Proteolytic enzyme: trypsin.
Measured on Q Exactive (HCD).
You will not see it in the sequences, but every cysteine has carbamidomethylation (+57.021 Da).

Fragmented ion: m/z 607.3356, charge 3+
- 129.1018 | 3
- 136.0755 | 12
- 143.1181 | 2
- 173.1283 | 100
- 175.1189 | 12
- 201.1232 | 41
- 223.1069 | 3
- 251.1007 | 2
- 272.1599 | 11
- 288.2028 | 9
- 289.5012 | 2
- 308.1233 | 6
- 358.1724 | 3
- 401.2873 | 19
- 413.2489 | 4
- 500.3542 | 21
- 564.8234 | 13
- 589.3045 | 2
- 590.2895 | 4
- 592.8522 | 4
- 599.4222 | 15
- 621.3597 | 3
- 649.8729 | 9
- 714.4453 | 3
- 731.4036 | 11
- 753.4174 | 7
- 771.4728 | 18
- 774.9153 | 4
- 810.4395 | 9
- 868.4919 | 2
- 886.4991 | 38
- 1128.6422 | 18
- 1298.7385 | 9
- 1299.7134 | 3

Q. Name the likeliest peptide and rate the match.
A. SLASYGLK[GG]DGDVVILR
Confidence: 0.99
Alternative assignments: -

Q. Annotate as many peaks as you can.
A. 136.0755 immonium Y, 173.1283 a2, 175.1189 y1, 201.1232 b2, 223.1069 SY-CO internal, 251.1007 SY internal, 272.1599 b3, 288.2028 y2, 308.1233 SYG internal, 358.1724 K[GG]D internal, 401.2873 y3, 413.2489 GLK[GG] internal, 500.3542 y4, 564.8234 y9++, 599.4222 y5, 621.3597 y10++, 649.8729 y11++, 714.4453 y6, 731.4036 y12++, 771.4728 y7, 774.9153 y13++, 810.4395 y14++, 868.4919 y8-H2O, 886.4991 y8, 1128.6422 y9, 1298.7385 y11

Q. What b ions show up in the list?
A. b2 and b3.

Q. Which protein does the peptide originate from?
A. Protein DDI1 homolog 2 (Ddi2, A2ADY9), residues 60 to 75.

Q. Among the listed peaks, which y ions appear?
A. y1, y2, y3, y4, y5, y6, y7, y8, y9, y10, y11, y12, y13 and y14.